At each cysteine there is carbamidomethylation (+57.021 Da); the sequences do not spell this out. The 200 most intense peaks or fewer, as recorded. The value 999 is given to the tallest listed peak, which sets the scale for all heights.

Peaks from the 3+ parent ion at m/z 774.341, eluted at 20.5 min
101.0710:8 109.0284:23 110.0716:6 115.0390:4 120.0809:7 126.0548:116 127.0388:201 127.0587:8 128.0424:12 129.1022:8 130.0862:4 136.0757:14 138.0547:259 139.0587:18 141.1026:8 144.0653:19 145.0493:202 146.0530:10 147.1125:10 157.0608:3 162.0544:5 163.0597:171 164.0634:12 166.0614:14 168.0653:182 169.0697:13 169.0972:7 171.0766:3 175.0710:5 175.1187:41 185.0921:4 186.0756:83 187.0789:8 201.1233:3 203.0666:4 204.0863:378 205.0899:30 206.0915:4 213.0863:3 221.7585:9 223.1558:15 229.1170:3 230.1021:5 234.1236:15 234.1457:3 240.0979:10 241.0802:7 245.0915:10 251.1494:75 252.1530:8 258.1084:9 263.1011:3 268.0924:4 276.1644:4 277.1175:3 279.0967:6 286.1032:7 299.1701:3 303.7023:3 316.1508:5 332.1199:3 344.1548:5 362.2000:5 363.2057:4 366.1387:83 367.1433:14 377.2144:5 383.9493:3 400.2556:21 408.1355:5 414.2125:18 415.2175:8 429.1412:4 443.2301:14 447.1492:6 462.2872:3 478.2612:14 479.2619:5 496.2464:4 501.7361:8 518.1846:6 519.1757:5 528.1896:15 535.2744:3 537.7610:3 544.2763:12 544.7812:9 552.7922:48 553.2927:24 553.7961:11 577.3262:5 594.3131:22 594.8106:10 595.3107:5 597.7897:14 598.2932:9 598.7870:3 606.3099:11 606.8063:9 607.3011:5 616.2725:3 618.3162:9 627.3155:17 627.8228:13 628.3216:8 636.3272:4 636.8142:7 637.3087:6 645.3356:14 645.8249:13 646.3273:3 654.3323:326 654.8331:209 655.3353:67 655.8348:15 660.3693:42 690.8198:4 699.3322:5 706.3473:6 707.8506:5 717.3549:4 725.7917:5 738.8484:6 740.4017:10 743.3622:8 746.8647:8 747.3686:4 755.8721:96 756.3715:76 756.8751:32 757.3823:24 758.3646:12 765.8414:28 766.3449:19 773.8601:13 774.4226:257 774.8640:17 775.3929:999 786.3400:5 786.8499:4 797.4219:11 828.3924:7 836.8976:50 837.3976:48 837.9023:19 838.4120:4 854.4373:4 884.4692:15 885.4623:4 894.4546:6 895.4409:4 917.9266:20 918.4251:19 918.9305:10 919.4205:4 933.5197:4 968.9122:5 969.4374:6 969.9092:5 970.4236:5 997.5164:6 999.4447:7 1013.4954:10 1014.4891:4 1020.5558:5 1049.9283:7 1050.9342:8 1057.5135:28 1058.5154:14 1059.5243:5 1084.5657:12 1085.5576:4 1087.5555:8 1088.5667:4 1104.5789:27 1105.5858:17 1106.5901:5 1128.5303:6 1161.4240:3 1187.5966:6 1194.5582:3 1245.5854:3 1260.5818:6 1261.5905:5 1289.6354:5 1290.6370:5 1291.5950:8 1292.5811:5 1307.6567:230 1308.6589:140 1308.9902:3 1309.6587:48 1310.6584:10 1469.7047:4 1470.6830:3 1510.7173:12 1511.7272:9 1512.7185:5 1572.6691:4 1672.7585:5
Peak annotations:
y1 175.1187
y3 377.2144
y4 478.2612
y5 577.3262
b2 251.1494
b3 414.2125
a2 223.1558
ox HexNAc fragment 138.0547
ox HexNAc fragment 144.0653
ox HexNAc-2H2O 168.0653
ox HexNAc-H2O 186.0756
ox HexNAc 204.0863
ox HexHexNAc 366.1387
ox Hex2HexNAc 528.1896
Y0^2 552.7922
Y1^2 654.3323
Y2^2 755.8721
Y3^2 836.8976
Y4^2 917.9266
Y0 1104.5789
Y1 1307.6567
int. VT 201.1233
imm(H) 110.0716
imm(Y) 136.0757
ox HexNAc fragment 13C 139.0587
ox HexNAc-2H2O 13C 169.0697
ox HexNAc-H2O 13C 187.0789
ox HexNAc 13C 205.0899
ox HexNAc 13C2 206.0915
b2 13C 252.1530
ox HexHexNAc 13C 367.1433
b3 13C 415.2175
y4 13C 479.2619
Y0^2 13C 553.2927
Y0^2 13C2 553.7961
Y1^2 13C 654.8331
Y1^2 13C2 655.3353
Y1^2 13C3 655.8348
Y2^2 13C 756.3715
Y2^2 13C2 756.8751
Y2^2 13C3 757.3823
Y3^2 13C 837.3976
Y3^2 13C2 837.9023
Y4^2 13C 918.4251
Y4^2 13C2 918.9305
Y0 13C 1105.5858
Y0 13C2 1106.5901
Y1 13C 1308.6589
Y1 13C2 1309.6587
Y1 13C3 1310.6584
Call: LHYN[+1216.4229]VTTTR (0.90)
Mods: an N-glycan of composition HexNAc2Hex5 on N4
Chemical formula: C94H153N17O50
Calculated mass: 2319.9952 Da
Explained intensity: 49%
Bond coverage: 6 of 8
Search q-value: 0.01
Source protein: Maternal embryonic leucine zipper kinase (MELK, Q14680)
Taxon: Homo sapiens
Neutral mass: 2320.001 Da
Order taken from the database: L1-H2

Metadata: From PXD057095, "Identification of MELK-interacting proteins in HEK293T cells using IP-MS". The sample was obtained from Homo sapiens. The protease here was trypsin. Instrument used: Q Exactive HF. Fragmentation used: HCD.